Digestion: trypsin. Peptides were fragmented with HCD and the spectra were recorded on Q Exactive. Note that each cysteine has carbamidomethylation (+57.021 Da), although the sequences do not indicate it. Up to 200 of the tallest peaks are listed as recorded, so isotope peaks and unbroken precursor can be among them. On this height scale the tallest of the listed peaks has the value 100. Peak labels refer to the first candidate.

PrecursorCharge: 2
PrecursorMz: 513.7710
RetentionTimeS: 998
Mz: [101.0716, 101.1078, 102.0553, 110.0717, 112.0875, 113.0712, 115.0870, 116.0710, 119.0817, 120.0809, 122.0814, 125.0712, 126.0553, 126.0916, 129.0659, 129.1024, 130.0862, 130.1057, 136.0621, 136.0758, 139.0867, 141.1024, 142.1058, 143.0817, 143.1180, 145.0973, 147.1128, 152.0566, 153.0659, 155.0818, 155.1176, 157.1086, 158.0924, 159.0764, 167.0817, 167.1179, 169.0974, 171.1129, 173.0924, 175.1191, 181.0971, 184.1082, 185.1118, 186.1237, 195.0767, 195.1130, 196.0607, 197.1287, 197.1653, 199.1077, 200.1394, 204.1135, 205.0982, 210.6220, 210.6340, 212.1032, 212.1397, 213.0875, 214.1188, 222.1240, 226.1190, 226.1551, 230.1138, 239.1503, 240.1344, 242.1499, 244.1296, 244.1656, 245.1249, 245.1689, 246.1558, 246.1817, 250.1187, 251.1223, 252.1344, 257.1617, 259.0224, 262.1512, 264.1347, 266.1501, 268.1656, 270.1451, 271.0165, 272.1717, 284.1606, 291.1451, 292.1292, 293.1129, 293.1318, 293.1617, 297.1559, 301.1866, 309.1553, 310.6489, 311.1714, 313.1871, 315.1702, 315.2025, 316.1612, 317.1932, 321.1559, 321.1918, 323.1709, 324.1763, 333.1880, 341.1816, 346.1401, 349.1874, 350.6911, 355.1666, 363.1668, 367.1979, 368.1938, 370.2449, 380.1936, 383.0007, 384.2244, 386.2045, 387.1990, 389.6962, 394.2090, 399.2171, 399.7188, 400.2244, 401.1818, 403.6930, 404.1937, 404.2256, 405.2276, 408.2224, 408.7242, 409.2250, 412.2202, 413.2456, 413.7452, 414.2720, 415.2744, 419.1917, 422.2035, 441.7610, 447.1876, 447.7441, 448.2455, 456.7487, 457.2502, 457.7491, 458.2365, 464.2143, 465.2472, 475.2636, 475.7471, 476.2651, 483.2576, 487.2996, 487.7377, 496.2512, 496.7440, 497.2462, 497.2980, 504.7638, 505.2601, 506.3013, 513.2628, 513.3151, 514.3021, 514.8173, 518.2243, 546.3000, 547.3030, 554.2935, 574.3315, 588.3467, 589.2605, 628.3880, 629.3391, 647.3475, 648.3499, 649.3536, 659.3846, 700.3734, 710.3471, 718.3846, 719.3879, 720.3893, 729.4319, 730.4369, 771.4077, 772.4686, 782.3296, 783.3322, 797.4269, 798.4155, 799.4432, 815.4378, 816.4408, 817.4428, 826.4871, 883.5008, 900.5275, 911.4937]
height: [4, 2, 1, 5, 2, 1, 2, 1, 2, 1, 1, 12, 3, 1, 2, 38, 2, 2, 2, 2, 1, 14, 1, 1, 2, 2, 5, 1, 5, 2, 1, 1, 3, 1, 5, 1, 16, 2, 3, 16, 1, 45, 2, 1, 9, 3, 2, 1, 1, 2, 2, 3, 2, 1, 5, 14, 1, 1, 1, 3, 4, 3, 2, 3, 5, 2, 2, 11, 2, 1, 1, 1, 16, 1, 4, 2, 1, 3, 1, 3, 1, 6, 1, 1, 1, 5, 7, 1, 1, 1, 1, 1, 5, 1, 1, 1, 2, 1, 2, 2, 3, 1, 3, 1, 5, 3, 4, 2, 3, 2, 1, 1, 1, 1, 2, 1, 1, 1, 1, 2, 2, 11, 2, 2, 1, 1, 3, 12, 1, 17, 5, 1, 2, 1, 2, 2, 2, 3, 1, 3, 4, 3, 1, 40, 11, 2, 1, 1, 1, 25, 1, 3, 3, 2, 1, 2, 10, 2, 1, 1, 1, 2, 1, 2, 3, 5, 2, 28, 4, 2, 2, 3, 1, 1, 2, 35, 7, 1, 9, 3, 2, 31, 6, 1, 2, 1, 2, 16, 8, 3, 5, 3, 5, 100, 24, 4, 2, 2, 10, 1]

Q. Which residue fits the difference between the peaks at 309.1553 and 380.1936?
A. The distance between the peaks is 71.0383, which fits the residue mass of alanine (A), 71.0371.

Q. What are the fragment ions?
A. {"175.1191": "y1 +R", "262.1512": "y2 +S", "333.1880": "y3 +A", "404.2256": "y4 +A", "475.2636": "y5 +A", "546.3000": "y6 +A", "647.3475": "y7 +T", "718.3846": "y8 +A", "815.4378": "y9 +P", "408.2224": "y9^2", "456.7487": "y10^2 +P", "212.1032": "b2 +NP", "309.1553": "b3 +P", "380.1936": "b4 +A", "157.1086": "y1-18", "158.0924": "y1-17", "245.1249": "y2-17", "316.1612": "y3-17", "387.1990": "y4-17", "458.2365": "y5-17", "629.3391": "y7-18", "315.1702": "y7-18^2", "700.3734": "y8-18", "350.6911": "y8-18^2", "797.4269": "y9-18", "798.4155": "y9-17", "399.2171": "y9-18^2", "447.7441": "y10-18^2", "195.0767": "b2-17", "291.1451": "b3-18", "292.1292": "b3-17", "363.1668": "b4-17", "464.2143": "b5-17", "184.1082": "a2", "504.7638": "prec-18^2", "115.0870": "internal AA-28", "141.1024": "internal PA-28", "143.0817": "internal AA", "145.0973": "internal AT-28", "155.0818": "internal AT-18", "159.0764": "internal AS", "167.1179": "internal PP-28", "169.0974": "internal PA", "173.0924": "internal AT", "195.1130": "internal PP", "214.1188": "internal AAA", "226.1190": "internal ATA-18", "230.1138": "internal AAS", "244.1296": "internal ATA", "252.1344": "internal PAT-18", "266.1501": "internal PPA", "270.1451": "internal PAT", "341.1816": "internal PATA", "367.1979": "internal PPAT", "412.2202": "internal PATAA", "483.2576": "internal PATAAA", "112.0875": "R-17 immonium", "142.1058": "internal PA-28 isotope", "185.1118": "a2 isotope", "293.1318": "b3-17 isotope", "399.7188": "y9-18^2 isotope", "400.2244": "y9-18^2 2nd isotope", "405.2276": "y4 isotope", "408.7242": "y9^2 isotope", "409.2250": "y9^2 2nd isotope", "448.2455": "y10-18^2 isotope", "457.2502": "y10^2 isotope", "457.7491": "y10^2 2nd isotope", "476.2651": "y5 isotope", "547.3030": "y6 isotope", "648.3499": "y7 isotope", "649.3536": "y7 2nd isotope", "719.3879": "y8 isotope", "720.3893": "y8 2nd isotope", "816.4408": "y9 isotope", "817.4428": "y9 2nd isotope"}

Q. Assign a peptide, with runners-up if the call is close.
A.
* NPPATAAAASR: 0.99

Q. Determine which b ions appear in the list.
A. b2, b3 and b4.

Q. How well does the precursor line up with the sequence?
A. The calculated m/z comes out at 513.7700, for an error of +2.0 ppm.